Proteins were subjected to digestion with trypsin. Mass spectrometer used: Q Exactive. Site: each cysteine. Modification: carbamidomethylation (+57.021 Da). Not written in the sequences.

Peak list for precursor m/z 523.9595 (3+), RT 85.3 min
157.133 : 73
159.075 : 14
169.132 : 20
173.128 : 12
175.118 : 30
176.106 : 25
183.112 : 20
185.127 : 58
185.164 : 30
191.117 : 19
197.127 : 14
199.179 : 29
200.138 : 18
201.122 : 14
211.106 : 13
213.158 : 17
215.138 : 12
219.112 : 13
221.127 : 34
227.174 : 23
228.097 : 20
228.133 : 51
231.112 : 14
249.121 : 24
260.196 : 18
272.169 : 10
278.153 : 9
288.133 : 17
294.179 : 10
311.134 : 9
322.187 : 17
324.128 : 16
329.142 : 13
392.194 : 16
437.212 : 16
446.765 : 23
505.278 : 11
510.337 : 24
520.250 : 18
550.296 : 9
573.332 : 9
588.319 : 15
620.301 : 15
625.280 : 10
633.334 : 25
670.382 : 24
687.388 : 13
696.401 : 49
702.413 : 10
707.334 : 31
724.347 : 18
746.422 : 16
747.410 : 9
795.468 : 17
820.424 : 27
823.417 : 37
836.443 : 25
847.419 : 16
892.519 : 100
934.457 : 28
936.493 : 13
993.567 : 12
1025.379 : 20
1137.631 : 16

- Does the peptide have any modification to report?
  None.

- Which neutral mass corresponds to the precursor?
  First m/z − 1.00728, then × 3: 1568.857 Da.

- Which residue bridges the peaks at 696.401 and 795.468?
  Here the gap is 99.067, a match for valine (V) with its residue mass of 99.068.

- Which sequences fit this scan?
  IAFTGSTPVGEHILK 0.99

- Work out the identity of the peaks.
  157.133 -> a2+, 185.127 -> b2+, 260.196 -> y2+, 324.128 -> int(GEH), 437.212 -> int(GEHI), 446.765 -> y8++, 510.337 -> y4+, 520.250 -> int(PVGEH), 633.334 -> int(PVGEHI), 696.401 -> y6+, 795.468 -> y7+, 892.519 -> y8+, 993.567 -> y9+, 1137.631 -> y11+